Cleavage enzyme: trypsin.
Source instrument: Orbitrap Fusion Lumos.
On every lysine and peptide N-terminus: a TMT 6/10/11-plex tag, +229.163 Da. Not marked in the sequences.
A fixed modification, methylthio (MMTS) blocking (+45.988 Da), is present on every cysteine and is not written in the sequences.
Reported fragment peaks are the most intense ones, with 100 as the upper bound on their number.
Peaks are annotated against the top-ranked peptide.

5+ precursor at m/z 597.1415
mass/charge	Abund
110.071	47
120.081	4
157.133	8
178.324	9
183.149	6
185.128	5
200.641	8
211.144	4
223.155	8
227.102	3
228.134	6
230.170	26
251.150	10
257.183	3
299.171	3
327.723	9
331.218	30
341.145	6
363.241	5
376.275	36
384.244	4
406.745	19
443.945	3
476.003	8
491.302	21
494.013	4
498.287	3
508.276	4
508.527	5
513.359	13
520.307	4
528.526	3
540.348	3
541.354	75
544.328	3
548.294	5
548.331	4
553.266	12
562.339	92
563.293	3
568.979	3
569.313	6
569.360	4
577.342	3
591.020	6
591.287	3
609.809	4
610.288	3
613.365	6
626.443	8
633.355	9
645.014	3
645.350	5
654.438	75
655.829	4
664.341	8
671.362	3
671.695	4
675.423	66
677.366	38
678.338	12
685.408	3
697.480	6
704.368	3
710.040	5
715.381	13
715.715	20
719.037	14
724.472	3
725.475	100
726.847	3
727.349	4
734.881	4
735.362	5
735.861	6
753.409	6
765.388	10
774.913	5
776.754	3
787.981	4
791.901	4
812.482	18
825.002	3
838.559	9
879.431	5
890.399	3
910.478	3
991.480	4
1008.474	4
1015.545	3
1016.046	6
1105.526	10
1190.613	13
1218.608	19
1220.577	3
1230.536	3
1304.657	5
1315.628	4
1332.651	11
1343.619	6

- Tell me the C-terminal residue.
  Lysine [K].

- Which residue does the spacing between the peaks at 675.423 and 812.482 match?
  The difference is 137.059, which corresponds to histidine (H), residue mass 137.059.

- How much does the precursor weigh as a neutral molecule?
  It comes to 2980.671 Da, via (m/z − 1.00728) × 5.

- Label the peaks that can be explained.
  H immonium 110.071
int. LA-CO 157.133
int. PI-CO 183.149
int. LA 185.128
int. PI 211.144
int. LH-CO 223.155
int. EP 227.102
int. IN 228.134
intact tag 230.170
int. LH 251.150
int. AIN 299.171
b1+ 331.218
int. PEN 341.145
y1+ 376.275
y5++ 406.745
y2+ 491.302
a3+ 513.359
y7++ 520.307
b3+ 541.354
y3-H2O+ 544.328
y3+ 562.339
y13+++ 568.979
y13+++ M+1 569.313
int. PENLH 591.287
a4+ 626.443
y9++ 633.355
y15+++ 645.014
y15+++ M+1 645.350
b4+ 654.438
y4+ 675.423
y16+++ 677.366
a5+ 697.480
int. PENLHI 704.368
y17+++ 715.381
y17+++ M+1 715.715
b5+ 725.475
y12++ 774.913
y19+++ 776.754
y5+ 812.482
b6+ 838.559
y14++ 910.478
y16++ 1015.545
y16++ M+1 1016.046

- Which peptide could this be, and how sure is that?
    TPILAINPIDRPGEPENLHIADK (prob. 99%)